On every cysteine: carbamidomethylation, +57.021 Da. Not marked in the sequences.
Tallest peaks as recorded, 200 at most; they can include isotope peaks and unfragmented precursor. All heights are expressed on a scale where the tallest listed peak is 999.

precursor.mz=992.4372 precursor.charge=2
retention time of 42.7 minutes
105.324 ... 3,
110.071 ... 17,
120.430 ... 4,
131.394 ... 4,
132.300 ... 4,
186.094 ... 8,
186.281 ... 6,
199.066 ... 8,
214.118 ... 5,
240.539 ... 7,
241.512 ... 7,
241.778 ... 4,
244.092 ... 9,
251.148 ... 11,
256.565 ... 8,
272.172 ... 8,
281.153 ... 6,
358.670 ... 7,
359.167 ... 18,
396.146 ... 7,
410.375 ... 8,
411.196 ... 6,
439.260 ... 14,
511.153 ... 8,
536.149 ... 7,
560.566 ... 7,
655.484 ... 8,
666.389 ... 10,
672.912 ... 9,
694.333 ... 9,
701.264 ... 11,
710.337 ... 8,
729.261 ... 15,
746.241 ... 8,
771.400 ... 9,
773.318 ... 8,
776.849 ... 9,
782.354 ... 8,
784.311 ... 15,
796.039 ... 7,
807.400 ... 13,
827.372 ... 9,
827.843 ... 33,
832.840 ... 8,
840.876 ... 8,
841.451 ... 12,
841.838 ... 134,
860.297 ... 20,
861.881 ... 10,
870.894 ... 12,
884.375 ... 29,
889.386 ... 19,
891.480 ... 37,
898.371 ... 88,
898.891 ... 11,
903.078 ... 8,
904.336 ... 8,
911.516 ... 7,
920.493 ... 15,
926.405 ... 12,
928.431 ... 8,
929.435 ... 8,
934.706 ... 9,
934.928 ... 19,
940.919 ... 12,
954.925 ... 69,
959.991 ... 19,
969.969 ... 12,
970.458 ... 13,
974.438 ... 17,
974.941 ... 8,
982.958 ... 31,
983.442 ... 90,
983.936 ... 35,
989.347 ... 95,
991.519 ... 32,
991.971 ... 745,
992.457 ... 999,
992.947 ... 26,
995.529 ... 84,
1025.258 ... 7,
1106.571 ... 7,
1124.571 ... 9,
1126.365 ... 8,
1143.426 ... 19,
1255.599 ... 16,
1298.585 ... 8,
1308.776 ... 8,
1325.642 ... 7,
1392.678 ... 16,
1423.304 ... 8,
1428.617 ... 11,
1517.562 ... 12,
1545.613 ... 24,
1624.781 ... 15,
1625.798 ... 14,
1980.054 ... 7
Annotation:
439.260  y4
841.451  y8
995.529  y10 +PG
1124.571  y11 +E
1255.599  y12 +M
1392.678  y13 +H
776.849  y14^2 +C
827.372  y15^2 +T
870.894  y16^2 +S
934.928  y17^2 +Q
244.092  b2 +DQ
729.261  b6
860.297  b7 +M
989.347  b8 +E
1143.426  b10 +PG
1545.613  b14
773.318  b14^2
841.838  b15^2 +H
898.371  b16^2 +L
954.925  b17^2 +L
1106.571  y11-H2O
861.881  y16-H2O^2
926.405  y17-NH3^2
832.840  b15-H2O^2
889.386  b16-H2O^2
701.264  a6
983.442  p-H2O^2
251.148  int. HL
110.071  imm(H)
983.936  p-H2O^2 iso1
Match: DQSTCHMEPGPGTFHLLG (very high, 99%)
Modified residues: only the fixed ones; Formula: C84H126N24O28S2; Calculated monoisotopic mass: 1982.8615 Da; Error: -0.8 ppm; Matched intensity: 27%; Backbone bonds with an ion: 13 of 17; Observed mass: 1982.860 Da

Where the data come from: Experimental condition: run type: standard. Fragmented using HCD. No biological sample was used; the peptides were synthesised.